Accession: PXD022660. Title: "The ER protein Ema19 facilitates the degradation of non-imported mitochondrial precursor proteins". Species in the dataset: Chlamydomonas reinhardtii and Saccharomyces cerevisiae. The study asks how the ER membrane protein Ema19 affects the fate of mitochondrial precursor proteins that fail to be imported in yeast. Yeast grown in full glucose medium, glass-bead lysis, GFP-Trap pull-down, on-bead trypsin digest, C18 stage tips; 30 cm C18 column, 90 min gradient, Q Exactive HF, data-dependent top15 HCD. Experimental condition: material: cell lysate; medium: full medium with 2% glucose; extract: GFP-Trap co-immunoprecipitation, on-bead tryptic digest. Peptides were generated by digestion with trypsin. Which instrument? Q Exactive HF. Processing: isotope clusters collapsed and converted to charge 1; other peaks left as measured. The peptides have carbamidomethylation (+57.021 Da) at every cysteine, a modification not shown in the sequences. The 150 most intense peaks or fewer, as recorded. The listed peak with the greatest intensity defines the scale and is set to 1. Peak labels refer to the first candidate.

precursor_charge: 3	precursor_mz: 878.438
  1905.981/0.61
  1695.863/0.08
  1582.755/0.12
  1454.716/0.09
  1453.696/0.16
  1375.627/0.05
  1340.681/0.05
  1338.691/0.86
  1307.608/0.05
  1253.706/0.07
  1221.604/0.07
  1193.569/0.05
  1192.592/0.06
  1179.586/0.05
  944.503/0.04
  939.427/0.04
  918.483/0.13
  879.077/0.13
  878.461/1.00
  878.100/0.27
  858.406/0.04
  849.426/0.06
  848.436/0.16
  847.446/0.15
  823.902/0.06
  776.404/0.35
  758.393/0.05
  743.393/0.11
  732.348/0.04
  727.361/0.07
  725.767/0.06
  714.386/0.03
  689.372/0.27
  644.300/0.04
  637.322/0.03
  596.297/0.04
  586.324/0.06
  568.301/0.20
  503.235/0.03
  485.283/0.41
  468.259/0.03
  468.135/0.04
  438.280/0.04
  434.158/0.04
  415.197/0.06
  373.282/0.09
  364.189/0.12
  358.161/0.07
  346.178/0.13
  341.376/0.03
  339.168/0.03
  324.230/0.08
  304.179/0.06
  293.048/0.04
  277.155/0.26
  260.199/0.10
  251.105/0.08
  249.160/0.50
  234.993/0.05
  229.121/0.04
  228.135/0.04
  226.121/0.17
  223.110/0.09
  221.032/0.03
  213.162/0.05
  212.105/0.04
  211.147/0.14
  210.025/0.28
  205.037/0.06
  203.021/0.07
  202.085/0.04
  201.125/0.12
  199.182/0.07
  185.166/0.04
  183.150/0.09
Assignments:
ion	m/z
y2 +IK	260.20
y3 +L	373.28
y12	1338.69
y13 +D	1453.70
y13(2+)	727.36
y14 +E	1582.76
y15 +L	1695.86
y15(2+)	848.44
y17 +PL	1905.98
b2 +YL	277.16
b3 +S	364.19
y17-H2O(2+)	944.50
b3-H2O	346.18
b12-NH3	1375.63
a2	249.16
int PL-CO	183.15
int VL-CO	185.17
int LS	201.13
int PL	211.15
int NP	212.11
int VL	213.16
int SY-CO	223.11
int SY	251.11
int PLL	324.23
int LED	358.16
int PLLED	568.30
Best candidate: YLSYSNPLLEDPDETEHASVLIK (prob. 90%)
Molecular formula: C118H181N27O41
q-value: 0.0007
From protein: Importin alpha re-exporter (CSE1, P33307)